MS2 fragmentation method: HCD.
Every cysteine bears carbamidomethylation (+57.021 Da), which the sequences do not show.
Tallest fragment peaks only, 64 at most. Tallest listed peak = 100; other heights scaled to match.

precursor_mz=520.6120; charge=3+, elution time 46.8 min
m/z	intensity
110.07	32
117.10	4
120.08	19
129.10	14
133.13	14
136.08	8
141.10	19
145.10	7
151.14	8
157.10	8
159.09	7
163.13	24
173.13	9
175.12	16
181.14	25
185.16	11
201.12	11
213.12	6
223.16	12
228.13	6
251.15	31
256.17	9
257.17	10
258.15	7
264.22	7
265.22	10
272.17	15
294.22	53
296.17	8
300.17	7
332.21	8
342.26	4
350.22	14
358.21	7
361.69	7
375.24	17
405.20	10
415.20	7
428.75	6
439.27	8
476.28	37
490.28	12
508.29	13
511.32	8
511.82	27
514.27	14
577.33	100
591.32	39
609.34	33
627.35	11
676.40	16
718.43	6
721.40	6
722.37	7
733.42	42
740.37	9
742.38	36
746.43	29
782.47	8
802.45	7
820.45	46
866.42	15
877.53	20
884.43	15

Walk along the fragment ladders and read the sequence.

The precursor at m/z 520.6120, charge 3+, has a neutral mass of 1558.814 Da.

y series, read from the C-terminus, starting from water plus a proton (19.018):
y1 175.12: +156.10 = R
y3 375.24: +200.12 = possibly L/I + S, or T + V (order not shown)
y4 476.28: +101.04 = T
y5 577.33: +101.05 = T
y6 676.40: +99.07 = V
y7 733.42: +57.02 = G
y8 820.45: +87.03 = S
End of the y ladder to MH+: 739.37 = a gap that this step does not resolve

In the b series, reading runs from the N-terminus and begins at a proton (1.007):
b2 251.15: +250.14 = possibly H + L/I (order not shown)
b3 350.22: +99.07 = V
b5 508.29: +158.07 = possibly A + S, or G + T (order not shown)
b6 609.34: +101.05 = T
b7 740.37: +131.03 = M
b9 884.43: +144.06 = possibly G + S (order not shown)

These steps get as far as <250.14>V<158.07>TMSGVTT<200.12>R, leaving the gaps open.

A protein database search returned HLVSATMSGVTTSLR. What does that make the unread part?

250.14 = HL (calculated 250.143)
158.07 = SA (calculated 158.069)
200.12 = SL (calculated 200.116)
Total: 1558.814 Da calculated, 1558.814 Da from the precursor.

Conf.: 0.99
Fragment matches:
175.12	y1
375.24	y3
476.28	y4
577.33	y5
676.40	y6
733.42	y7
820.45	y8
251.15	b2
350.22	b3
508.29	b5
609.34	b6
740.37	b7
884.43	b9
358.21	y3-NH3
802.45	y8-H2O
332.21	b3-H2O
490.28	b5-H2O
591.32	b6-H2O
296.17	b6-H2O(2+)
722.37	b7-H2O
361.69	b7-H2O(2+)
405.20	b8-H2O(2+)
866.42	b9-H2O
223.16	a2
129.10	GV-CO internal
157.10	GV internal
173.13	VT-CO internal
201.12	VT internal
258.15	VSA internal
110.07	immonium H